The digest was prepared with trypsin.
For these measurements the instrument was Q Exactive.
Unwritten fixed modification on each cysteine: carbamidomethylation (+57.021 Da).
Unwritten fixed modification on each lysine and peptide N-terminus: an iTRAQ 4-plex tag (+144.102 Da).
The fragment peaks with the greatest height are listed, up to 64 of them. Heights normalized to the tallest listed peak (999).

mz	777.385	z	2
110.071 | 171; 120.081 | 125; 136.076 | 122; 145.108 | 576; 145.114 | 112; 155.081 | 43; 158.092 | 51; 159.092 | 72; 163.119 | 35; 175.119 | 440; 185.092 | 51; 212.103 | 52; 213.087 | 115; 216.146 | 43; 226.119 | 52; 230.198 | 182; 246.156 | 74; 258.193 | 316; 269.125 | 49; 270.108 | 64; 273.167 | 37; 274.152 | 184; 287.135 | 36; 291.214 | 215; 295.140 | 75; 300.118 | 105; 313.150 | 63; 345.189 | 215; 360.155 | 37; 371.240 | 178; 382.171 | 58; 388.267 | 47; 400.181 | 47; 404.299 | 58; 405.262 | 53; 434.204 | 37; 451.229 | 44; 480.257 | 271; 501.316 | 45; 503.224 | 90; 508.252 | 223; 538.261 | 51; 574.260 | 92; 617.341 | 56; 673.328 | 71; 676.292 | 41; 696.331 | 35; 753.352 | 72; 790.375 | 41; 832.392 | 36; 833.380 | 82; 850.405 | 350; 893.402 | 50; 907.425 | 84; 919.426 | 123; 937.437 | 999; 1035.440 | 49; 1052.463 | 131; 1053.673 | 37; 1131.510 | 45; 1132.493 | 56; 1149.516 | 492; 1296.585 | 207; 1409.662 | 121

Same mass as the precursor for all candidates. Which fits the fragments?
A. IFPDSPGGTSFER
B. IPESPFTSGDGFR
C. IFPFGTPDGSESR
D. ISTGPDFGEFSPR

A, IFPDSPGGTSFER. How many b and y ions does each candidate match? 13 for A, 3 for B, 6 for C and 3 for D.

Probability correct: 0.99
Assigned peaks: y1 at 175.119 | y3 at 451.229 | y4 at 538.261 | y6 at 696.331 | y7 at 753.352 | y8 at 850.405 | y9 at 937.437 | y10 at 1052.463 | y11 at 1149.516 | y12 at 1296.585 | b1 at 258.193 | b2 at 405.262 | b4 at 617.341 | y1-NH3 at 158.092 | y2-NH3 at 287.135 | y3-NH3 at 434.204 | y8-H2O at 832.392 | y8-NH3 at 833.380 | y9-H2O at 919.426 | y10-NH3 at 1035.440 | y11-H2O at 1131.510 | y11-NH3 at 1132.493 | a1 at 230.198 | int PG at 155.081 | int SP at 185.092 | int PGG at 212.103 | int PD at 213.087 | int PDS at 300.118 | int PGGT at 313.150 | int FPD at 360.155 | int PGGTS at 400.181 | F immonium at 120.081 | intact tag at 145.108